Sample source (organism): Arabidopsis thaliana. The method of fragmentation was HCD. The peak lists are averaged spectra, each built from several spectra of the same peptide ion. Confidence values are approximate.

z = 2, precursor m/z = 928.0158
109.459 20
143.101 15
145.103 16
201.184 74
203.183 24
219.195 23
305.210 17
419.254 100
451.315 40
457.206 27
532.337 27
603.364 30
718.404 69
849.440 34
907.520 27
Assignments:
451.32 y(1)
907.52 y(5)
419.25 b(1)
532.34 b(2)
718.40 b(4)
849.44 b(5)
457.21 int. PPFD
305.21 intact tag
Putative peptide: [iTRAQ8plex]-NIAN[Deamidated]MVPPFDK[iTRAQ8plex] - 99%
Modifications: an iTRAQ 8-plex tag on the N-terminus, deamidation on N4 and an iTRAQ 8-plex tag on K11
Explained intensity: 63%
Bonds covered: 6 of 10